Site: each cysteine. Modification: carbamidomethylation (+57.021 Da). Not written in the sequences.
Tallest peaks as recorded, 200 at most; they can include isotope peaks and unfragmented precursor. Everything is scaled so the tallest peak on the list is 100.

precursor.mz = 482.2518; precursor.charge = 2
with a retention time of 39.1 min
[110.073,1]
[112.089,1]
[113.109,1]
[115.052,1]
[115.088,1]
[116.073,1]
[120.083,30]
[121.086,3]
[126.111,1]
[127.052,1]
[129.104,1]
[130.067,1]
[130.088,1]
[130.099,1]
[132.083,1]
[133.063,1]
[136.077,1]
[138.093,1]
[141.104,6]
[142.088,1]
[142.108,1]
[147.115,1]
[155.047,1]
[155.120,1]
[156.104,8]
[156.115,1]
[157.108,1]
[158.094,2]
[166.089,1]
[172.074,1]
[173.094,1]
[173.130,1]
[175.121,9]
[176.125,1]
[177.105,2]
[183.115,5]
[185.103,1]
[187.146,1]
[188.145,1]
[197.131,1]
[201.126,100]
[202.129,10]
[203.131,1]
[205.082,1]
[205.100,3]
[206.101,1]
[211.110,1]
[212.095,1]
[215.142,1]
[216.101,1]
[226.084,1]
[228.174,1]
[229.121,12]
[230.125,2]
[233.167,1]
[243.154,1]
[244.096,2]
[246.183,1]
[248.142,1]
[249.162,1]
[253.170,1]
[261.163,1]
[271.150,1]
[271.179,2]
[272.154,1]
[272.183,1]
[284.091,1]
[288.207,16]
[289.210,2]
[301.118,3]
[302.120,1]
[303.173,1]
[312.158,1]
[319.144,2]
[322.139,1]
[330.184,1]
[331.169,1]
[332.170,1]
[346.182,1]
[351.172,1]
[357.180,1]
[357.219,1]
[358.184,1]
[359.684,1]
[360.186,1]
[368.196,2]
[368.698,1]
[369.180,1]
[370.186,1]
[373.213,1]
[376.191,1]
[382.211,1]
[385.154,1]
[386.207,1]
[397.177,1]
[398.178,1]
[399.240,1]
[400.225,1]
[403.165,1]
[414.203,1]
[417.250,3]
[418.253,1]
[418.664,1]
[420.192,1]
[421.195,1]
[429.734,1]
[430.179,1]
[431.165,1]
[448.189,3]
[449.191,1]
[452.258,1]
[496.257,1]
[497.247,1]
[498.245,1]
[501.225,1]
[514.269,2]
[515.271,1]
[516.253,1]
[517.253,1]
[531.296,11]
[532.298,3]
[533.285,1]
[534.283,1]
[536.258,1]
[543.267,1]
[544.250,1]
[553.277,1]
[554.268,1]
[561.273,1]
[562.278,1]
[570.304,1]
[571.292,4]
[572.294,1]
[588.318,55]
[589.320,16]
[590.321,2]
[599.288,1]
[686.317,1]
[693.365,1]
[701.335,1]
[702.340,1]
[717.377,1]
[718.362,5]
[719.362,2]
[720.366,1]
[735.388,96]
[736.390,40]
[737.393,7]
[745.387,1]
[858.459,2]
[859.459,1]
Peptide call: DIFGNEIR
How sure: confident
Runners-up: none
Modified residues: none | Chemical formula: C42H66N12O14 | Calculated monoisotopic mass: 962.4821 Da | Intensity explained: 90% | Source protein: Tyrosine aminotransferase (TAT, P17735) | Residues: 299-306 | Taxon: Homo sapiens | Stretches of unproven order: D1-I2
Fragment ions:
| m/z | ion |
|---|---|
| 201.126 | a2 |
| 735.388 | y6 |
| 588.318 | y5 |
| 736.390 | y6 iso1 |
| 120.083 | imm(F) |
| 589.320 | y5 iso1 |
| 288.207 | y2 |
| 229.121 | b2 |
| 531.296 | y4 |
| 202.129 | a2 iso1 |
| 175.121 | y1 |
| 737.393 | y6 iso2 |
| 718.362 | y6-NH3 |
| 571.292 | y5-NH3 |
| 448.189 | int(FGNE) |
| 532.298 | y4 iso1 |
| 417.250 | y3 |
| 205.100 | int(FG) |
| 301.118 | int(GNE) |
| 121.086 | imm(F) iso1 |
| 319.144 | int(FGN) |
| 289.210 | y2 iso1 |
| 271.179 | y2-NH3 |
| 590.321 | y5 iso2 |
| 719.362 | y6-NH3 iso1 |
| 514.269 | y4-NH3 |
| 177.105 | int(FG-CO) |
| 368.196 | y6²⁺ |
| 158.094 | y1-NH3 |
| 230.125 | b2 iso1 |
| 244.096 | int(NE) |
| 572.294 | y5-NH3 iso1 |
| 368.698 | y6²⁺ iso1 |
| 717.377 | y6-H2O |
| 515.271 | y4-NH3 iso1 |
| 172.074 | int(GN) |
| 449.191 | int(FGNE) iso1 |
| 233.167 | int(IF-CO) |
| 203.131 | a2 iso2 |
| 418.253 | y3 iso1 |
| 357.180 | int(NEI) |
| 359.684 | y6-NH3²⁺ |
| 570.304 | y5-H2O |
| 399.240 | y3-H2O |
| 176.125 | y1 iso1 |
| 414.203 | int(GNEI) |
| 226.084 | int(NE-H2O) |
| 360.186 | y6-NH3²⁺ iso1 |
| 302.120 | int(GNE) iso1 |
| 112.089 | imm(R-NH3) |
| 272.183 | y2-NH3 iso1 |
| 720.366 | y6-NH3 iso2 |
| 400.225 | y3-NH3 |
| 358.184 | int(NEI) iso1 |
| 261.163 | int(IF) |
| 216.101 | int(NE-CO) |
| 211.110 | b2-H2O |
| 206.101 | int(FG) iso1 |
| 376.191 | b3 |

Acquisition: Sample origin: Homo sapiens. Digestion of the proteins employed trypsin. Fragmentation by HCD.